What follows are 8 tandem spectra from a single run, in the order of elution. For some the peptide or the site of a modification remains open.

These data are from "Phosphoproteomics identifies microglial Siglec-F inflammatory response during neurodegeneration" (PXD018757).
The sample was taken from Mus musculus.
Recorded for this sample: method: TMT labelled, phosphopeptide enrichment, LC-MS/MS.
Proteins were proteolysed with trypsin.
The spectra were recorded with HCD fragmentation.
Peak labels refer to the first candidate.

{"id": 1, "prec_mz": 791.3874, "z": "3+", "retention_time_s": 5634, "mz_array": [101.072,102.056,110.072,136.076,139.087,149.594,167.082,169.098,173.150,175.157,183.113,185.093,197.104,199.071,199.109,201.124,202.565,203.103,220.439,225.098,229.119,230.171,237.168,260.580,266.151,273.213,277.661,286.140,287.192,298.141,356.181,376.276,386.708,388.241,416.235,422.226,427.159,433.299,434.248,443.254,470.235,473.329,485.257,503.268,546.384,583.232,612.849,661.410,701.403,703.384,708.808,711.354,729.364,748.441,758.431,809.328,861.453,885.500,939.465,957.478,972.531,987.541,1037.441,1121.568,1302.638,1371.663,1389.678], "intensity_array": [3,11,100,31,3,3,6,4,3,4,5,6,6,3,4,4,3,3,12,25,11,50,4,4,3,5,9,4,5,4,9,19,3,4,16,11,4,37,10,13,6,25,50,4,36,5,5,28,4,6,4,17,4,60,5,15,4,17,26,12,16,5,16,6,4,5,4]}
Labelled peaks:
mz,ion
376.276,y1
433.299,y2
546.384,y3
661.410,y4
748.441,y5
885.500,y6
443.254,y6^2
972.531,y7
287.192,b1
416.235,b2
583.232,b3
809.328,b5
1037.441,b7
434.248,y6-18^2
485.257,b3-98
711.354,b5-98
939.465,b7-98
1302.638,b10-98
1389.678,b11-98
388.241,a2
183.113,internal-LS-18
197.104,internal-SH-28
201.124,internal-LS
225.098,internal-SH
229.119,internal-LD
286.140,internal-DLG
427.159,internal-SHSD
102.056,imm(E)
110.072,imm(H)
136.076,imm(Y)
230.171,intact tag
First choice: [+229.1629]-GES[+79.9663]PELDLSYSHSDLGK[+229.1629] 99%
Calculated mass: 2371.1350 Da | Matched intensity: 76% | Neutral mass: 2371.140 Da | Order taken from the database: P4-E5, L6-D7, L8-Y10

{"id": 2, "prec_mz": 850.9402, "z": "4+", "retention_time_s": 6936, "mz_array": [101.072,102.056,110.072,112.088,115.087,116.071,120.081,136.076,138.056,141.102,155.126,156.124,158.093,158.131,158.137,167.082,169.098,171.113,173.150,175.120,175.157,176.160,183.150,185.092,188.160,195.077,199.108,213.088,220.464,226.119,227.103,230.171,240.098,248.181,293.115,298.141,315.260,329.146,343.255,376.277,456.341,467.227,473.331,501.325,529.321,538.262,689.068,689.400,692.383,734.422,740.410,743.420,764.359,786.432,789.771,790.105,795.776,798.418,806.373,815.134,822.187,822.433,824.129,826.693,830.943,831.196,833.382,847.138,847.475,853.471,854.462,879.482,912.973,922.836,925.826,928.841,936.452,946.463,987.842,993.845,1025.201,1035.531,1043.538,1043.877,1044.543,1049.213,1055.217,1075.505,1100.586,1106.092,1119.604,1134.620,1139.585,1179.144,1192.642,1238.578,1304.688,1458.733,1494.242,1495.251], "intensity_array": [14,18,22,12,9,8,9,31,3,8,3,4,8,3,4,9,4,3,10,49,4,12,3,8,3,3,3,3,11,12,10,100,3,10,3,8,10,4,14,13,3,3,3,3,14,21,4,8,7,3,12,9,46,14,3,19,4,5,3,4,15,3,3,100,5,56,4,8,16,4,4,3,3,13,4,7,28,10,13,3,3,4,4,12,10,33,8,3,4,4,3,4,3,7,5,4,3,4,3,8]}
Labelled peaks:
mz,ion
175.120,y1
467.227,y3
538.262,y4
764.359,y6
822.433,y16^3
343.255,b1
529.321,b3
692.383,b4
936.452,b6
1035.531,b7
740.410,b9^2
854.462,b11^2
689.068,b12^3
743.420,b13^3
1179.144,b14^2
786.432,b14^3
824.129,b15^3
158.093,y1-17
833.382,y7-98
946.463,y8-98
1075.505,y9-98
1238.578,y10-98
798.418,y11-98^2
1134.620,y15-98^2
315.260,a1
501.325,a3
298.141,internal-PEA
102.056,imm(E)
112.088,imm(R-17)
136.076,imm(Y)
230.171,intact tag
689.400,b12^3 iso1
First choice: [+229.1629]-LGEYEDVSK[+229.1629]VEK[+229.1629]YEIS[+79.9663]PEAYER 99%
Calculated mass: 3399.7096 Da | Matched intensity: 43% | Neutral mass: 3399.732 Da | Order taken from the database: G2-E3, E5-D6, S8-K9, V10-E11, P17-E18, Y20-E21

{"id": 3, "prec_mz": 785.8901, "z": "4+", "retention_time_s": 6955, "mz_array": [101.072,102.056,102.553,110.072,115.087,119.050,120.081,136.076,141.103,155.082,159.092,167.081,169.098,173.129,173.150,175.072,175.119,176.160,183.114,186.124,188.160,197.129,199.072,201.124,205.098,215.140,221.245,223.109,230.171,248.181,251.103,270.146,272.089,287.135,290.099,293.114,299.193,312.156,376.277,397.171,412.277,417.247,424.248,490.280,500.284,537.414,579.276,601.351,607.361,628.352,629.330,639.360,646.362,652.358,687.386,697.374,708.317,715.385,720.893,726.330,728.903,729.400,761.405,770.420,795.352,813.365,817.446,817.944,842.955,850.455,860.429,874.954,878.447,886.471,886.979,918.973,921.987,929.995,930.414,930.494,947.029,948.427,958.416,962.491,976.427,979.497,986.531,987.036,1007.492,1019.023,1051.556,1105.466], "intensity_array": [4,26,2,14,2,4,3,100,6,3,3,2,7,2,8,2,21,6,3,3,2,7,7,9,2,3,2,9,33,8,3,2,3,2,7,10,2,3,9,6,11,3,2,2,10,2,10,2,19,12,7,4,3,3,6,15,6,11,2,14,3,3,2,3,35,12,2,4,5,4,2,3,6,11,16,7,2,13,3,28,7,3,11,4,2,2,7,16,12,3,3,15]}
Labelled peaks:
mz,ion
175.119,y1
417.247,y3
639.360,y8^2
817.446,y11^2
874.954,y12^2
397.171,b1
726.330,b4
813.365,b5
976.427,b6
1105.466,b7
287.135,y2-17
500.284,y4-64
629.330,y5-64
607.361,y8-64^2
842.955,y12-64^2
412.277,b2-98
579.276,b3-18
628.352,b4-98
708.317,b4-18
715.385,b5-98
795.352,b5-18
878.447,b6-98
958.416,b6-18
1007.492,b7-98
948.427,a6
173.129,internal-LS-28
175.072,internal-SS
183.114,internal-LS-18
201.124,internal-LS
223.109,internal-SY-28
251.103,internal-SY
272.089,internal-SSD-18
290.099,internal-SSD
293.114,internal-YE
601.351,internal-QDK[+229.1629]
101.072,imm(Q)
102.056,imm(E)
136.076,imm(Y)
230.171,intact tag
817.944,y11^2 iso1
First choice: [+229.1629]-S[+79.9663]LSESYELSSDLQDK[+229.1629]QVEM[+15.9949]LER 99%
Calculated mass: 3139.5038 Da | Matched intensity: 62% | Neutral mass: 3139.531 Da | Order taken from the database: L2-E4, L8-S10, L12-D14, K15-M19, L20-E21

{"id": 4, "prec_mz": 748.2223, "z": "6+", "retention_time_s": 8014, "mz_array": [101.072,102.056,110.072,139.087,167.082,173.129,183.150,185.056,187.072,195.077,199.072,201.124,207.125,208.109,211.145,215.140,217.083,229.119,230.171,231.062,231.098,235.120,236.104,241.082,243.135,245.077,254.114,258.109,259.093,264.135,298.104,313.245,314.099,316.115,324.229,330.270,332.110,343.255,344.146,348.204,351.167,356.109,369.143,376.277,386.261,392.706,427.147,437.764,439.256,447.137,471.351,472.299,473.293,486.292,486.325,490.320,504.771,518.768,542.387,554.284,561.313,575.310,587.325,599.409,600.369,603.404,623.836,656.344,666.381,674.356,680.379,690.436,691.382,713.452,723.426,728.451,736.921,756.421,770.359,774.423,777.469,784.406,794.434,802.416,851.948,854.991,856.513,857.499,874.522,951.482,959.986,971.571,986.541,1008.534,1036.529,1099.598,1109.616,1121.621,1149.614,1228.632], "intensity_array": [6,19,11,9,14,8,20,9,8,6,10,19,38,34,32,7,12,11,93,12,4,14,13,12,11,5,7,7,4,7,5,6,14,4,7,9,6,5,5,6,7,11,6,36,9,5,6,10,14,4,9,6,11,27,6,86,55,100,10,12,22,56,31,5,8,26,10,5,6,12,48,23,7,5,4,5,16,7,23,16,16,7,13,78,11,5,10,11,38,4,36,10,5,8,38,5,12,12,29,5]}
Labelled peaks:
mz,ion
376.277,y1
490.320,y2
603.404,y3
690.436,y4
777.469,y5
874.522,y6
437.764,y6^2
971.571,y7
486.292,y7^2
343.255,b1
472.299,b2
587.325,b3
674.356,b4
802.416,b5
1036.529,b7
518.768,b7^2
1149.614,b8
575.310,b8^2
623.836,b9^2
680.379,b10^2
736.921,b11^2
794.434,b12^2
851.948,b13^2
959.986,b15^2
473.293,y2-17
856.513,y6-18
857.499,y6-17
656.344,b4-18
784.406,b5-18
774.423,a5
1008.534,a7
1121.621,a8
173.129,internal-SL-28
183.150,internal-IP-28
187.072,internal-DA
199.072,internal-DT-18
201.124,internal-SL
207.125,internal-PH-28
211.145,internal-IP
215.140,internal-LE-28
217.083,internal-DT
229.119,internal-ID
231.062,internal-DD
231.098,internal-EE-28
235.120,internal-PH
241.082,internal-EE-18
243.135,internal-LE
245.077,internal-ED
258.109,internal-DAA
259.093,internal-EE
298.104,internal-EDA-18
314.099,internal-EDS-18
316.115,internal-EDA
324.229,internal-IPL
332.110,internal-EDS
344.146,internal-IDD
348.204,internal-PHI
439.256,internal-PLID
447.137,internal-DDTD
471.351,internal-LK[+229.1629]
486.325,internal-K[+229.1629]Q
542.387,internal-ALK[+229.1629]
554.284,internal-PLIDD
599.409,internal-LK[+229.1629]Q
600.369,internal-K[+229.1629]QN
713.452,internal-LK[+229.1629]QN
101.072,imm(Q)
102.056,imm(E)
110.072,imm(H)
230.171,intact tag
First choice: [+229.1629]-IEDSQPHIPLIDDTDLEEDAALK[+229.1629]QNSS[+79.9663]PPSSLNK[+229.1629] 85%; [+229.1629]-IEDSQPHIPLIDDTDLEEDAALK[+229.1629]QNS[+79.9663]SPPSSLNK[+229.1629] 10%
The site of the modification is ambiguous.
Calculated mass: 4483.2616 Da | Matched intensity: 80% | Neutral mass: 4483.290 Da | Order taken from the database: P6-H7, T14-D15, L16-S27

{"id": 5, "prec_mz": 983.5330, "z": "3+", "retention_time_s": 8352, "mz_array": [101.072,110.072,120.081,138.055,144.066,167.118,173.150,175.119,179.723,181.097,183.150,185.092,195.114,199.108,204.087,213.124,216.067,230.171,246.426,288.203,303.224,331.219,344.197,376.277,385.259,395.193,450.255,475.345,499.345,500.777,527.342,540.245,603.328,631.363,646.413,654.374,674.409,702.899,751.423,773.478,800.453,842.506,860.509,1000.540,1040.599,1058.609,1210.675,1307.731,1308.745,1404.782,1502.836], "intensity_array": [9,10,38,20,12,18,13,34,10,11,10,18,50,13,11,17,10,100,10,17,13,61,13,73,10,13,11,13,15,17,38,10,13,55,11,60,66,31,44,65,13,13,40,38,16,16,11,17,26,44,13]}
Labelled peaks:
mz,ion
175.119,y1
288.203,y2
331.219,b1
527.342,b3
674.409,b4
773.478,b5
860.509,b6
1058.609,b8
1000.540,y10-98
500.777,y10-98^2
1210.675,y12-98
1307.731,y13-98
654.374,y13-98^2
1404.782,y14-98
702.899,y14-98^2
751.423,y15-98^2
842.506,b6-18
1040.599,b8-18
303.224,a1
499.345,a3
646.413,a4
167.118,internal-PP-28
181.097,internal-PT-18
185.092,internal-SP
195.114,internal-PP
199.108,internal-PT
344.197,internal-PVF
120.081,imm(F)
230.171,intact tag
1308.745,y13-98 iso1
First choice: [+229.1629]-TPVFVSPTPPPPPPPLPSALS[+79.9663]TSSLR 35%; [+229.1629]-TPVFVSPTPPPPPPPLPS[+79.9663]ALSTSSLR 20%; [+229.1629]-TPVFVSPTPPPPPPPLPSALSTSS[+79.9663]LR 20%; [+229.1629]-TPVFVSPTPPPPPPPLPSALSTS[+79.9663]SLR 10%
The site of the modification is ambiguous.
Neutral mass: 2947.577 Da

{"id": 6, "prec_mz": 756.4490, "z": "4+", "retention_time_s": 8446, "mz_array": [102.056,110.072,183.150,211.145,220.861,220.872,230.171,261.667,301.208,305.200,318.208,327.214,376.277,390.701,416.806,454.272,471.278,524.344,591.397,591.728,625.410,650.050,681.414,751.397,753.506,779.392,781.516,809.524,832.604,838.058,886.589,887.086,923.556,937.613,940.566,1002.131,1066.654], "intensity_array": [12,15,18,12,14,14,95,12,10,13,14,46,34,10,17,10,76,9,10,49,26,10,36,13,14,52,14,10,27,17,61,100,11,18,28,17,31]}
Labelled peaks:
mz,ion
376.277,y1
832.604,y3
416.806,y3^2
781.516,y8^2
838.058,y9^2
886.589,y10^2
591.397,y10^3
301.208,b1
779.392,b5
471.278,b3-98
681.414,b5-98
751.397,a5
102.056,imm(E)
230.171,intact tag
887.086,y10^2 iso1
First choice: [+229.1629]-ATS[+79.9663]PLIEETPIGSIK[+229.1629]DK[+229.1629]VK[+229.1629] 85%; [+229.1629]-AT[+79.9663]SPLIEETPIGSIK[+229.1629]DK[+229.1629]VK[+229.1629] 10%
The site of the modification is ambiguous.
Calculated mass: 3021.7538 Da | Matched intensity: 59% | Neutral mass: 3021.767 Da | Order taken from the database: T2-L5, I6-T9, G12-D16, K17-V18

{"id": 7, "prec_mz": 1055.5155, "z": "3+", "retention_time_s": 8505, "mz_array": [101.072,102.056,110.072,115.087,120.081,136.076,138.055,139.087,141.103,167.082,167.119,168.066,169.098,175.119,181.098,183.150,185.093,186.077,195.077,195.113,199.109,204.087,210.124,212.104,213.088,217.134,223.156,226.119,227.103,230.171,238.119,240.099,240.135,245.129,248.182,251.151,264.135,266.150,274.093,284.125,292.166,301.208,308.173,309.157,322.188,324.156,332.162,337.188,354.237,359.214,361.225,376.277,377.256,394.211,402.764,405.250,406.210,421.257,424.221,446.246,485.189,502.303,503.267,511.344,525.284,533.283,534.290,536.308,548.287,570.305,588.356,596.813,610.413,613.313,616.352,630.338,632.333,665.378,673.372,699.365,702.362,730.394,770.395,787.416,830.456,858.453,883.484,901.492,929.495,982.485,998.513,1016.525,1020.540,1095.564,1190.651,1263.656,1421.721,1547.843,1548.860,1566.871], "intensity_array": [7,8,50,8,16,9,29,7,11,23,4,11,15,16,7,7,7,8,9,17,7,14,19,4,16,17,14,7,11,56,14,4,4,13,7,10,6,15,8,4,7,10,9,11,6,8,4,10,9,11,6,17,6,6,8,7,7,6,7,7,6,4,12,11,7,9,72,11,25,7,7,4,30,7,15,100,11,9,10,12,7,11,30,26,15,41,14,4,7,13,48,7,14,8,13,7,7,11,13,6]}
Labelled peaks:
mz,ion
175.119,y1
322.188,y2
533.283,y4
630.338,y5
359.214,b1
446.246,b2
503.267,b3
616.352,b4
673.372,b5
730.394,b6
787.416,b7
858.453,b8
929.495,b9
613.313,y5-17
699.365,y6-98
770.395,y7-98
883.484,y8-98
1020.540,y9-98
1190.651,y11-98
1547.843,y14-98
998.513,b10-98
1095.564,b11-98
1263.656,b13-98
1421.721,b15-98
588.356,a4
830.456,a8
901.492,a9
240.135,internal-PAA
266.150,internal-PPA
308.173,internal-GLH
309.157,internal-PPN
332.162,internal-SPF
337.188,internal-PPAA
421.257,internal-LGLH
424.221,internal-PPAAS
665.378,internal-PFLGLH
102.056,imm(E)
110.072,imm(H)
120.081,imm(F)
230.171,intact tag
First choice: [+229.1629]-ESGLGGGAAS[+79.9663]PPAASPFLGLHIAS[+79.9663]PPNFR 80%; [+229.1629]-ESGLGGGAASPPAAS[+79.9663]PFLGLHIAS[+79.9663]PPNFR 15%
The site of the modification is ambiguous.
Neutral mass: 3163.525 Da

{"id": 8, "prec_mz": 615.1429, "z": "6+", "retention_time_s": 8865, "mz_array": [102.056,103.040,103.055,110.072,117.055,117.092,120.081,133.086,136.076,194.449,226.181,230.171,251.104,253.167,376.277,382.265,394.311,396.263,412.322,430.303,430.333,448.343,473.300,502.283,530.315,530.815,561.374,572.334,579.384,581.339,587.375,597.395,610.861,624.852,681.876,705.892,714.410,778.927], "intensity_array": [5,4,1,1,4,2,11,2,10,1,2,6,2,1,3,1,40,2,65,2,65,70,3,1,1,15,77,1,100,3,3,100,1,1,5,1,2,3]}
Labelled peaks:
mz,ion
376.277,y1
253.167,y2^2
396.263,b3^2
473.300,b5^2
530.815,b6^2
581.339,b7^2
624.852,b8^2
681.876,b9^2
714.410,y10-98^2
778.927,y11-98^2
572.334,b7-18^2
102.056,imm(E)
120.081,imm(F)
136.076,imm(Y)
230.171,intact tag
First choice: [+229.1629]-FK[+229.1629]GPGDTSNFDDYEEEEIRVS[+79.9663]INEK[+229.1629] 80%; [+229.1629]-FK[+229.1629]GPGDTSNFDDY[+79.9663]EEEEIRVSINEK[+229.1629] 5%
The site of the modification is ambiguous.
Neutral mass: 3684.814 Da